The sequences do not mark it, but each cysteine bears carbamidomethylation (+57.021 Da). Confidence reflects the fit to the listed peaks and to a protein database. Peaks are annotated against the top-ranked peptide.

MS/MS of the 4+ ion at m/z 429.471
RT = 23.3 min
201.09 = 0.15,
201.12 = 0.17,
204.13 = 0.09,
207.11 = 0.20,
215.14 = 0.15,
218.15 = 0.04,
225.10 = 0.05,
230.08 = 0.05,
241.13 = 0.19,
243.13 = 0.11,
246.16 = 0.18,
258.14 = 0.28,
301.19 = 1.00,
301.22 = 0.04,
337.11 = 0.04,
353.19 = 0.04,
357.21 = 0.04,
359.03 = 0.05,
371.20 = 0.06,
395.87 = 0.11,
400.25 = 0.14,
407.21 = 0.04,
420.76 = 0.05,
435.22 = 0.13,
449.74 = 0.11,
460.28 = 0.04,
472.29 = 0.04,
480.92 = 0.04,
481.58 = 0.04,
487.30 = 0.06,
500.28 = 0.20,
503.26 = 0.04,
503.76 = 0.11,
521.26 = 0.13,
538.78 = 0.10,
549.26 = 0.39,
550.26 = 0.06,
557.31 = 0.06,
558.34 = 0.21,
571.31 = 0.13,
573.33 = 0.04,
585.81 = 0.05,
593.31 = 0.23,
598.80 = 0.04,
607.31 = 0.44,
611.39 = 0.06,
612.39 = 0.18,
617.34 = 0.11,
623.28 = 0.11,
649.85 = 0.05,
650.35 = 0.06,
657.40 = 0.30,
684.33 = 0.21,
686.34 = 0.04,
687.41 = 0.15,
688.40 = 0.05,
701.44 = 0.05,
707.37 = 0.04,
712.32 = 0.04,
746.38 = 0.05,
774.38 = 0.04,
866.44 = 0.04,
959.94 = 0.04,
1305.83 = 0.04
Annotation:
- b(4), 500.28
- b(5) +A, 571.31
- b(8)^2 +YDR, 503.26
- b(9)^2 +A, 538.78
- b(10)^2 +H, 607.31
- b(12)^3 +LN, 480.92
- b(2)-NH3, 241.13
- b(10)-NH3^2, 598.80
Candidates:
1. TRLEAYDRAHLNQQ: 0.90
Molecular formula: C72H115N25O24
Theoretical neutral mass: 1713.8547 Da
Source protein: Leucine-rich repeat protein (LMXM_10_0180, E9AN24)
Precursor neutral mass: 1713.855 Da
Residues the ladder does not order: T1-E4, Y6-R8, L11-N12

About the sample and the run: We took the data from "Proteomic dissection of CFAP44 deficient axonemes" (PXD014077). This one is from Leishmania mexicana MHOM/GT/2001/U1103. The sample: strain: MHOM/GT/2001/U1103 Cas9 T7; material: flagellar skeletons (axonemes) of promastigotes; genotype: parental (Cas9 T7); extract: detergent- and salt-insoluble flagellar skeleton fraction. The protein sample was treated with trypsin for digestion. Fragmentation by HCD; spectra measured on Q Exactive.